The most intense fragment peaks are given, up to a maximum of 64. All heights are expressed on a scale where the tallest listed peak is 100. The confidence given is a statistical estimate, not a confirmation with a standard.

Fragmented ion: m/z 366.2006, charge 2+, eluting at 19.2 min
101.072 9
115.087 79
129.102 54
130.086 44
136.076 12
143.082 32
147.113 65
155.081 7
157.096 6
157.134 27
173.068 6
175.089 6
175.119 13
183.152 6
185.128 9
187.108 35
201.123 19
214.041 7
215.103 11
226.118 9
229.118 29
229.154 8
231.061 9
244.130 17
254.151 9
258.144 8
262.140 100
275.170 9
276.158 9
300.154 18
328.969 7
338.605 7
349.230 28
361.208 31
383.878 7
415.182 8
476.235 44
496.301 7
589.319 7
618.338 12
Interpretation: AAIDVDK (high, 98%)
PTMs: none
Elemental formula: C31H54N8O12
Matched intensity: 75%
Bond coverage: 5 of 6
Protein: Muscle LIM protein Mlp84B (Mlp84B, Q24400)
Species: Drosophila melanogaster
Measured neutral mass: 730.387 Da
Order not fixed by the main ion series: none
Labelled peaks: a2 at 115.09, y1-18 at 129.10, y1-17 at 130.09, b2 at 143.08, y1 at 147.11, int(AI-28) at 157.13, int(AI) at 185.13, int(DV-28) at 187.11, int(ID-28) at 201.12, int(DV) at 215.10, int(ID) at 229.12, y2-18 at 244.13, y2 at 262.14, int(AID) at 300.15, y3 at 361.21, y4 at 476.24, y5 at 589.32

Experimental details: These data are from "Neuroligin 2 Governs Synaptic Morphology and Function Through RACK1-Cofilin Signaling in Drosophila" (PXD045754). Source species: Drosophila melanogaster. The sample: extract: affinity pull-down. Enzyme used for proteolysis: trypsin. Mass spectrometer Q Exactive, fragmentation HCD.